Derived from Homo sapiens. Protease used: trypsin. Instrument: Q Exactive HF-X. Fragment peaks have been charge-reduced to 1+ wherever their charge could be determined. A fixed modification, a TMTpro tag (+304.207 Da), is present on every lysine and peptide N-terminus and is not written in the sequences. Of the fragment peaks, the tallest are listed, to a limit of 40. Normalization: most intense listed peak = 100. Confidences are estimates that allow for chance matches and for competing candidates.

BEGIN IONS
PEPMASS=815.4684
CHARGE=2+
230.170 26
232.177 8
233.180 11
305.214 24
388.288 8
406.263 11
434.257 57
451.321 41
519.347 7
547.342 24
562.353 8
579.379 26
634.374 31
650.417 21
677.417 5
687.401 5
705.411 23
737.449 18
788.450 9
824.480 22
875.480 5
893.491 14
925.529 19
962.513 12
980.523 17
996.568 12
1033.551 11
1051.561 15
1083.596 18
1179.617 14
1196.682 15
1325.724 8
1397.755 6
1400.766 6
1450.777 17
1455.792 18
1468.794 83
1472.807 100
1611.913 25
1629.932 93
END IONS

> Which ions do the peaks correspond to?
451.321: y1
579.379: y2
650.417: y3
737.449: y4
824.480: y5
925.529: y6
996.568: y7
1083.596: y8
1196.682: y9
434.257: b1
547.342: b2
634.374: b3
705.411: b4
893.491: b6
980.523: b7
1051.561: b8
1179.617: b9
562.353: y2-NH3
687.401: b4-H2O
788.450: b5-H2O
875.480: b6-H2O
962.513: b7-H2O
1033.551: b8-H2O
406.263: a1
519.347: a2
677.417: a4
1629.932: precursor
305.214: tag ion

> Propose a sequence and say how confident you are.
ELSATSSAQK
How sure: very high, 99%

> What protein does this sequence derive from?
Titin (TTN, Q8WZ42), residues 845 to 854.

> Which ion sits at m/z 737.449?
Assignment for m/z 737.449: y4, i.e. the last 4 residues (SAQK), charge 1+.

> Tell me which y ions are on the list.
y1, y2, y3, y4, y5, y6, y7, y8 and y9.

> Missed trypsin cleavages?
Missed sites: 0.